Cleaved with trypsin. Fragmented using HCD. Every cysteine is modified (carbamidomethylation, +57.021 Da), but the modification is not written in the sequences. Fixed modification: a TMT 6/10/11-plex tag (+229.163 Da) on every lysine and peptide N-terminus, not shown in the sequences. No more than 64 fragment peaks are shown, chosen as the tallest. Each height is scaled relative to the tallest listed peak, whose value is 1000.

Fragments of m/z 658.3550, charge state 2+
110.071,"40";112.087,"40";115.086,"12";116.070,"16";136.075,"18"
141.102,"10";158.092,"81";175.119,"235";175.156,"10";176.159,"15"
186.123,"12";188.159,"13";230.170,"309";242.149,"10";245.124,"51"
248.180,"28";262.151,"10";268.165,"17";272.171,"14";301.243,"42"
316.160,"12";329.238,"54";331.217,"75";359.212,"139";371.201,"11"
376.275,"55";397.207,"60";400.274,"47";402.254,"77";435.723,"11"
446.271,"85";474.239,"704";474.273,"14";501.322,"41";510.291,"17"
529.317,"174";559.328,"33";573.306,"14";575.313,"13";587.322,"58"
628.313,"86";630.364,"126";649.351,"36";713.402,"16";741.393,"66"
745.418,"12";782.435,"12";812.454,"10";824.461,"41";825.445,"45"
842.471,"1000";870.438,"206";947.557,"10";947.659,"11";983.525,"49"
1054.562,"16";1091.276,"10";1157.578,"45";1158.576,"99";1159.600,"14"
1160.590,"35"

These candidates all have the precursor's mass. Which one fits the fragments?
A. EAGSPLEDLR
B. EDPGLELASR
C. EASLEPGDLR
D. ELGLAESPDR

B (EDPGLELASR). Count the b and y ions that match: 2 for A, 13 for B, 3 for C and 5 for D.

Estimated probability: 99%
Fragment matches: 842.47 (y8), 474.24 (b2), 230.17 (intact tag), 175.12 (y1), 870.44 (b6), 359.21 (b1), 628.31 (b4), 446.27 (y4), 158.09 (y1-NH3), 331.22 (a1), 741.39 (b5), 397.21 (int(PGLE)), 245.12 (y2-NH3), 983.53 (b7), 825.45 (y8-NH3), 824.46 (y8-H2O), 112.09 (Imm-R-NH3), 649.35 (precursor-H2O++), 268.17 (int(PGL)), 510.29 (int(PGLEL)), 1054.56 (b8), 713.40 (a5), 575.31 (y5), 316.16 (y3-NH3), 745.42 (y7), 262.15 (y2)